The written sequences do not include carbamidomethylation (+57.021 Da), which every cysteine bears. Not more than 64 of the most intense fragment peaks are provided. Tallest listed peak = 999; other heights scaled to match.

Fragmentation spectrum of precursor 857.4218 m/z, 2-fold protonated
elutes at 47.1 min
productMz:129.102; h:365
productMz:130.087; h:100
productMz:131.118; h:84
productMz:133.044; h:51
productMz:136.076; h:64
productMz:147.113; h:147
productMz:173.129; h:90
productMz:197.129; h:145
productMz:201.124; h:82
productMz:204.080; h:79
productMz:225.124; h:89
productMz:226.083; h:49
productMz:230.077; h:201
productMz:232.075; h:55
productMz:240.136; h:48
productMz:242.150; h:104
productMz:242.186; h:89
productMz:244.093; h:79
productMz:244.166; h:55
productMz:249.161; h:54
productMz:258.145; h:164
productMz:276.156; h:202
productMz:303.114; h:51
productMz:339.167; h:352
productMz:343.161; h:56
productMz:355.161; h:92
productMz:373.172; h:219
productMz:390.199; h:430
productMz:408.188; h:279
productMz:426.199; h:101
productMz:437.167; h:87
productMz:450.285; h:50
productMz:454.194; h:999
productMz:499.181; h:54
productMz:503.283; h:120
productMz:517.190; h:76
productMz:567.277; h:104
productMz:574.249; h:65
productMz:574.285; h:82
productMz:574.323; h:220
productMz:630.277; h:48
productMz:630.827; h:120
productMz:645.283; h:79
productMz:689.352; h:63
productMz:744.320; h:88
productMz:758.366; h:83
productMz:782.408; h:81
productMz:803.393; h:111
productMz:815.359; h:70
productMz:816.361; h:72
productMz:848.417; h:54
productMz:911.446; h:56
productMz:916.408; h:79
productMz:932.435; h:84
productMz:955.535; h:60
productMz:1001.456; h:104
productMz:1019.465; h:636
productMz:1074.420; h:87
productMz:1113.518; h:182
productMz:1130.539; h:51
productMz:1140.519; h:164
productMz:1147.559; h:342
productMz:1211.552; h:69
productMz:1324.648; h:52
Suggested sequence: [Gln->pyro-Glu]-QINDLKSENDALNEK
Probability: 0.99
Also possible: none close
Molecular formula: C71H116N20O29
Calculated monoisotopic mass: 1712.8217 Da
Protein's organism: Homo sapiens
Precursor neutral mass: 1712.829 Da
Order not shown by the fragments: Q1-I2
Annotation: 129.10 = y1-H2O; 130.09 = y1-NH3; 147.11 = y1; 197.13 = a2; 225.12 = b2; 226.08 = internal-EN-H2O; 230.08 = internal-ND; 242.19 = internal-LK; 244.09 = internal-EN; 258.15 = y2-H2O; 276.16 = y2; 339.17 = b3; 343.16 = internal-IND; 373.17 = y3-NH3; 390.20 = y3; 426.20 = a4; 437.17 = b4-NH3; 454.19 = b4; 503.28 = y4; 567.28 = b5; 574.29 = y10++; 574.32 = y5; 630.83 = y11++; 689.35 = y6; 782.41 = b7; 803.39 = y7; 848.42 = p-H2O++; 911.45 = b8; 932.44 = y8; 1001.46 = y9-H2O; 1019.47 = y9; 1130.54 = y10-NH3; 1140.52 = b10; 1147.56 = y10; 1211.55 = b11; 1324.65 = b12

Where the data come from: Source organism: Homo sapiens. The protease here was trypsin. Fragmentation by HCD.